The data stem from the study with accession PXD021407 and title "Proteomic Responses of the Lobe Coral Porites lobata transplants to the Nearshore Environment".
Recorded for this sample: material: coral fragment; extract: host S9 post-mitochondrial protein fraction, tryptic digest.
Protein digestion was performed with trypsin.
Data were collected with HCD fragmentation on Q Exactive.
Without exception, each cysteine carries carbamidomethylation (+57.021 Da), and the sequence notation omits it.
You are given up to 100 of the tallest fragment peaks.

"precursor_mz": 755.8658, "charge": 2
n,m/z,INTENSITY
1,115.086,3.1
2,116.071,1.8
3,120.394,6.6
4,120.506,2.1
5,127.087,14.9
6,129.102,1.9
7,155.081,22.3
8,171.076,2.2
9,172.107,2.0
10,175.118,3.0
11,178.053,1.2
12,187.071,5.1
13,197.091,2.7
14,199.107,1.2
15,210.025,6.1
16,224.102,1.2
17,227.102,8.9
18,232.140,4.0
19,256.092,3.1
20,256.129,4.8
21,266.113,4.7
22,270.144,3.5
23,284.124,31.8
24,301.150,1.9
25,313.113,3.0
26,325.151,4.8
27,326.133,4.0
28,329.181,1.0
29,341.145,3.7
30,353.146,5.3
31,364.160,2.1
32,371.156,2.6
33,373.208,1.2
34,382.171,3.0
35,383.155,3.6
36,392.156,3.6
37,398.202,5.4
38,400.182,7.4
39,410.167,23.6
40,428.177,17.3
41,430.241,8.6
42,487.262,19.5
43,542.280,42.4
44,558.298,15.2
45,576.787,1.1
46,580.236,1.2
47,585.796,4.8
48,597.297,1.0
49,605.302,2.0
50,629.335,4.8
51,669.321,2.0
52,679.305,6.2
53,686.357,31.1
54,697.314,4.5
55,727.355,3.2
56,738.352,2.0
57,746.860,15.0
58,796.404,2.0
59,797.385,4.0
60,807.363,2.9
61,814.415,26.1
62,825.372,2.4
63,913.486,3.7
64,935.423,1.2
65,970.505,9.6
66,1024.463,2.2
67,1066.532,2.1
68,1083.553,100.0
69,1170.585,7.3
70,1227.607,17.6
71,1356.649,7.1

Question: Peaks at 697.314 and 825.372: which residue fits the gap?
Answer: Here the gap is 128.058, a match for glutamine (Q) with its residue mass of 128.059.

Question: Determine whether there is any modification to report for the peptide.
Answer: The answer is yes: oxidation on P6.

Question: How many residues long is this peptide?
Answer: It contains 17 residues.

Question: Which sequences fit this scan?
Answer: {"GPEGSP[+15.9949]GVQGAAGPTGR": "90%"}

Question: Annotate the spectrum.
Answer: a2 = 127.09, b2 = 155.08, int P[+15.9949]G = 171.08, y1 = 175.12, int EG = 187.07, int PT = 199.11, int PE = 227.10, y2 = 232.14, a3 = 256.13, b3-H2O = 266.11, int P[+15.9949]GV = 270.14, b3 = 284.12, b4 = 341.15, int PEGS = 371.16, int P[+15.9949]GVQ = 398.20, a5 = 400.18, b5-H2O = 410.17, b5 = 428.18, y4 = 430.24, y5 = 487.26, y12 2+ = 542.28, y6 = 558.30, y13-H2O 2+ = 576.79, b7-H2O = 580.24, y13 2+ = 585.80, y14-H2O 2+ = 605.30, y7 = 629.34, a8 = 669.32, b8-H2O = 679.31, y8 = 686.36, b8 = 697.31, y16 2+ = 727.36, prec-H2O 2+ = 746.86, y9-H2O = 796.40, y9-NH3 = 797.39, b9-H2O = 807.36, y9 = 814.42, b9 = 825.37, y10 = 913.49, b11-H2O = 935.42, y11 = 970.51, b12 = 1024.46, y12-NH3 = 1066.53, y12 = 1083.55, y13 = 1170.59, y14 = 1227.61, y15 = 1356.65

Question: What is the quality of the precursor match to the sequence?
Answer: Referenced to the computed m/z of 755.8659, the error is -0.1 ppm.